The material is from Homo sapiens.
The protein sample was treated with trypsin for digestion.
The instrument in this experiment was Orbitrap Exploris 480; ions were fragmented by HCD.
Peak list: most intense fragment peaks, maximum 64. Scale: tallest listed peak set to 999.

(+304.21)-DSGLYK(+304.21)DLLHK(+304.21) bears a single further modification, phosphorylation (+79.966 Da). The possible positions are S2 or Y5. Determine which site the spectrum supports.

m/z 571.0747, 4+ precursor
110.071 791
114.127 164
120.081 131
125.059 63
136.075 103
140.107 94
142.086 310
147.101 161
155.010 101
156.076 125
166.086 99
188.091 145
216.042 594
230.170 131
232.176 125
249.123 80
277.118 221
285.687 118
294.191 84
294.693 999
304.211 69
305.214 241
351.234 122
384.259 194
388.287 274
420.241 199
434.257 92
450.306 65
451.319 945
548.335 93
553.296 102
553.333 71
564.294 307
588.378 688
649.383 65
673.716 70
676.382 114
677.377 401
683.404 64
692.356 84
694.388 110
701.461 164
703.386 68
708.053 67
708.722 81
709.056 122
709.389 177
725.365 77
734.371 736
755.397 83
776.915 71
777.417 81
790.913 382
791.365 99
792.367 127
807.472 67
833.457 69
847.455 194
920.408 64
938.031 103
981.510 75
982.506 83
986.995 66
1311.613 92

A fit to b3 at 564.294 and b4 at 677.377 is obtained with Y5 and not with S2. The modification is on Y5: (+304.21)-DSGLY(+79.97)K(+304.21)DLLHK(+304.21).

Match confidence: 99%
What each peak is:
451.319 y1
588.378 y2
294.693 y2++
701.461 y3
351.234 y3++
420.241 b1
564.294 b3
677.377 b4
920.408 b5
734.371 b7++
790.913 b8++
847.455 b9++
725.365 b7-H2O++
649.383 a4
548.335 int. K(+304.21)D
791.365 int. Y(+79.97)K(+304.21)D
110.071 Imm-H
136.075 Imm-Y
216.042 Imm-Y(ph)
305.214 cleaved tag